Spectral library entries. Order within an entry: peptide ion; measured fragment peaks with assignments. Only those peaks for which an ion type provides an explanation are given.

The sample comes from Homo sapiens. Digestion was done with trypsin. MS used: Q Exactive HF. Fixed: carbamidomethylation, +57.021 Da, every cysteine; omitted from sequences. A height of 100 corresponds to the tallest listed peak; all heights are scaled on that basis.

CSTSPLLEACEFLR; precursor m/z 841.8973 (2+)
175.12 : 31 y1;
183.15 : 22 int. PL-CO;
211.14 : 17 int. PL;
220.07 : 21 a2;
248.07 : 28 b2;
261.16 : 26 int. FL;
331.11 : 32 b3-H2O;
349.11 : 18 b3;
418.14 : 15 b4-H2O;
435.28 : 10 y3;
724.35 : 13 y5;
795.38 : 34 y6;
924.43 : 46 y7;
1037.51 : 41 y8;
1150.58 : 16 y9;
1247.63 : 100 y10;
1334.66 : 19 y11;
1435.74 : 9 y12
Reliability: very strong, 99%

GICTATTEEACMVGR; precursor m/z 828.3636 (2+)
143.12 : 41 a2;
171.11 : 19 b2;
175.12 : 10 y1;
203.10 : 10 int. TT;
231.10 : 10 int. TE;
232.14 : 39 y2;
234.09 : 14 int. CT-CO;
244.08 : 15 int. CT-H2O;
262.09 : 16 int. CT;
315.11 : 18 int. CTA-H2O;
331.14 : 20 b3;
331.21 : 11 y3;
333.12 : 10 int. CTA;
414.18 : 6 b4-H2O;
462.25 : 15 y4;
622.27 : 19 y5;
693.33 : 38 y6;
822.37 : 42 y7;
951.41 : 44 y8;
1052.46 : 68 y9;
1135.48 : 7 y10-H2O;
1153.49 : 100 y10;
1206.55 : 13 y11-H2O;
1207.53 : 8 y11-NH3;
1224.52 : 56 y11;
1307.57 : 8 y12-H2O;
1325.57 : 41 y12
Reliability: very strong, 99%